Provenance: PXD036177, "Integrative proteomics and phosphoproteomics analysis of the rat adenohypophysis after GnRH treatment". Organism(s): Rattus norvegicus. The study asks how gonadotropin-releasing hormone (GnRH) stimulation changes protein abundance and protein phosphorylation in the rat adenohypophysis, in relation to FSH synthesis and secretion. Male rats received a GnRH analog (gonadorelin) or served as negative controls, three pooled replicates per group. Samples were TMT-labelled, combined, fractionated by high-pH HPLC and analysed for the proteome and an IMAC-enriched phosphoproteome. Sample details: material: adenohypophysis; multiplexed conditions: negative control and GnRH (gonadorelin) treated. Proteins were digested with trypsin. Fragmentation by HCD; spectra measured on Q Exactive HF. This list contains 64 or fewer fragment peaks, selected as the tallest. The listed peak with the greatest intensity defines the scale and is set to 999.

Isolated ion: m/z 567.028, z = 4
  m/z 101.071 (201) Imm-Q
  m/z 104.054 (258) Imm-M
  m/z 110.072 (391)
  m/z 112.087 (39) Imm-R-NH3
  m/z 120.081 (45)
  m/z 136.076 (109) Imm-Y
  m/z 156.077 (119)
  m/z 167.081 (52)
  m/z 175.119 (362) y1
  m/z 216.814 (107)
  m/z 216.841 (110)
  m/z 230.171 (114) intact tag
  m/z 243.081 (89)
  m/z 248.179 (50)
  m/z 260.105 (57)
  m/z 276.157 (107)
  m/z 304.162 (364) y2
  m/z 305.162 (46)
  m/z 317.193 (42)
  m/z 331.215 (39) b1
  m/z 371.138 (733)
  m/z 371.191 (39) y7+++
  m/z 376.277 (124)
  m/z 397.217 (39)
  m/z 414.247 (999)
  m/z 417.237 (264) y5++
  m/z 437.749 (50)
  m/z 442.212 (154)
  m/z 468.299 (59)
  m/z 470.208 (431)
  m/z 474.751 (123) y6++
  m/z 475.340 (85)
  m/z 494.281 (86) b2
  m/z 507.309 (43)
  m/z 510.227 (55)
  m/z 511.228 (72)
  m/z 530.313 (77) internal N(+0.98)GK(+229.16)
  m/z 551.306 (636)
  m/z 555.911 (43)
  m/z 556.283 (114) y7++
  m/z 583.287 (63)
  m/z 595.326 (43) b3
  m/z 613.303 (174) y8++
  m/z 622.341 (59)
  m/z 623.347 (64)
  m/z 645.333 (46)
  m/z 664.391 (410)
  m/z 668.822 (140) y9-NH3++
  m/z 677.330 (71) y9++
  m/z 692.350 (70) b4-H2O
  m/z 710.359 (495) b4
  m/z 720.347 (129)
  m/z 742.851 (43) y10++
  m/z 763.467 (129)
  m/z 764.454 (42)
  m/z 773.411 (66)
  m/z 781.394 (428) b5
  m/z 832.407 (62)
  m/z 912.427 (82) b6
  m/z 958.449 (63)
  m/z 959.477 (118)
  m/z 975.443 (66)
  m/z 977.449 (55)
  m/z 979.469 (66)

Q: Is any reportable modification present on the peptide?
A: Yes, specifically a TMT 6/10/11-plex tag on the N-terminus, deamidation on N10 and a TMT 6/10/11-plex tag on K12.

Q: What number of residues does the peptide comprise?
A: 15 amino acid residues.

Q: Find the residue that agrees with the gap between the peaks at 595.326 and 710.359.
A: Measured gap 115.033 versus residue mass 115.027: a match to aspartate (D).

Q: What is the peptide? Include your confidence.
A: (+229.16)-TYTDAMQNYN(+0.98)GK(+229.16)DER, very high, 98%